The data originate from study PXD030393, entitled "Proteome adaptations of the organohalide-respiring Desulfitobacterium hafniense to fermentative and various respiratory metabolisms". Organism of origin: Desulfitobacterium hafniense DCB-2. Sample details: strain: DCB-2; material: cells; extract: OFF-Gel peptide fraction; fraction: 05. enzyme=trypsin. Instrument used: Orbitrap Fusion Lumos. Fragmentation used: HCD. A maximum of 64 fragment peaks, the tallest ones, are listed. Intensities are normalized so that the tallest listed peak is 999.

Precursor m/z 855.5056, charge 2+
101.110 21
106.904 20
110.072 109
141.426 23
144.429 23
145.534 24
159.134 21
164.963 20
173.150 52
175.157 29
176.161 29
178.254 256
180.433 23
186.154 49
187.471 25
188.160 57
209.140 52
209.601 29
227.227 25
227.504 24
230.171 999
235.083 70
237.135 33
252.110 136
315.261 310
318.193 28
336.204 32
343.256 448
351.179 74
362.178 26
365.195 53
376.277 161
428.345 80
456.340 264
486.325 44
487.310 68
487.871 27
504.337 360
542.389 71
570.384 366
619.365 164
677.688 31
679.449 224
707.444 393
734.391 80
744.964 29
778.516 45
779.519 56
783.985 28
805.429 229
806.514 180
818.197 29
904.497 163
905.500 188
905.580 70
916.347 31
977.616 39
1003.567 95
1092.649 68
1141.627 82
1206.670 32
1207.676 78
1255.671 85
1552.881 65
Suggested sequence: [+229.1629]-LINHVVADDQK[+229.1629] (confident)
Modifications: a TMT 6/10/11-plex tag on the N-terminus and a TMT 6/10/11-plex tag on K11
Elemental formula: C70[13C]8H130N18[15N]2O22
Calculated monoisotopic mass: 1708.9878 Da
Error: +5.2 ppm
Bond coverage: 10 of 10
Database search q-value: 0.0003
From protein: Hemerythrin-like metal-binding protein (Dhaf_2262, B8FST2)
Observed mass: 1708.997 Da
Termini: one end was not made by the enzyme
Order not shown by the fragments: none
Peak assignments:
110.072  H immonium
209.140  internal HV-CO
230.171  intact tag
237.135  internal HV
252.110  internal NH
315.261  a1
336.204  internal HVV
343.256  b1
351.179  internal NHV
365.195  internal INH
376.277  y1
428.345  a2
456.340  b2
486.325  y2-H2O
487.310  y2-NH3
504.337  y2
542.389  a3
570.384  b3
619.365  y3
679.449  a4
707.444  b4
734.391  y4
778.516  a5
805.429  y5
806.514  b5
904.497  y6
905.500  y6 iso1
905.580  b6
1003.567  y7
1206.670  b9